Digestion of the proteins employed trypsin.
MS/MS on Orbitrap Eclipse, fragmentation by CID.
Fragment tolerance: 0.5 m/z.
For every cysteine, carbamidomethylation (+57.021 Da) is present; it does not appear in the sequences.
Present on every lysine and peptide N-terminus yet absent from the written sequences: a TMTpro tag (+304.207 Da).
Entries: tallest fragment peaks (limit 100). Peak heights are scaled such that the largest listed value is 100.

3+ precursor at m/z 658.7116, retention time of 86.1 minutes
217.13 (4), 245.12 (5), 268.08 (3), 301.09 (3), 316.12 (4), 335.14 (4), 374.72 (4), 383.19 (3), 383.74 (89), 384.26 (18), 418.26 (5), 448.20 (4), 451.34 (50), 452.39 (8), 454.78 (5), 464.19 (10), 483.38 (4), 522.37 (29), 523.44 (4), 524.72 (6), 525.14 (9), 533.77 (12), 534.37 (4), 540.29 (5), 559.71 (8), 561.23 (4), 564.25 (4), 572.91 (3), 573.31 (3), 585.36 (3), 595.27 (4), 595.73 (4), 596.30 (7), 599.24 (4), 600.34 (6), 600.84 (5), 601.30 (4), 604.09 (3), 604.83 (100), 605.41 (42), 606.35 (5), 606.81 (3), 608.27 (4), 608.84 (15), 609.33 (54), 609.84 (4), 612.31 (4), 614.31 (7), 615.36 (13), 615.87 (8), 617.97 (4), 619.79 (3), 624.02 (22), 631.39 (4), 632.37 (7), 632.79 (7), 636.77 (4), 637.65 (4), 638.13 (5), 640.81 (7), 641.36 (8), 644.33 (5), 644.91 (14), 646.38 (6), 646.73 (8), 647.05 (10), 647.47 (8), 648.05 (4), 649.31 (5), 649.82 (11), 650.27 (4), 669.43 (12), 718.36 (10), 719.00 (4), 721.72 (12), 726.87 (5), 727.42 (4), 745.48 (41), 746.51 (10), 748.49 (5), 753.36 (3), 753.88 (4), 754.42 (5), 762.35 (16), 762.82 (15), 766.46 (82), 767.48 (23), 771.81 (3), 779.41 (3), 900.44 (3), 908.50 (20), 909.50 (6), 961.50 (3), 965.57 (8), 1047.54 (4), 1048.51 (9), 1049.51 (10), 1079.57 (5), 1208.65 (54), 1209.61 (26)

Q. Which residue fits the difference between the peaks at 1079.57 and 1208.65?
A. The two peaks differ by 129.08; this matches glutamate (E), residue mass 129.04.

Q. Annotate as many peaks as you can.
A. 383.74 [y4++]; 418.26 [b1]; 451.34 [y1]; 452.39 [y1 M+1]; 522.37 [y2]; 523.44 [y2 M+1]; 533.77 [y7++]; 540.29 [b7++]; 604.83 [b8++]; 615.36 [y8++]; 646.38 [b3]; 669.43 [y3]; 718.36 [b10-H2O++ or b10-NH3++]; 721.72 [y10++]; 726.87 [b10++]; 745.48 [b4]; 746.51 [b4 M+1]; 748.49 [y4-H2O]; 762.35 [b11++]; 766.46 [y4]; 767.48 [y4 M+1]; 908.50 [b5]; 909.50 [b5 M+1]; 965.57 [b6]; 1079.57 [b7]; 1208.65 [b8]; 1209.61 [b8 M+1]

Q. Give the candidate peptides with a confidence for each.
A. IDLVYGNEPFAK - 0.99

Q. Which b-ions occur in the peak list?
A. b1, b3, b4, b5, b6, b7, b8, b10 and b11.

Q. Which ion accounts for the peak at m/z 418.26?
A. The ion at m/z 418.26 is b1, corresponding to the first residue (I), charge 1+.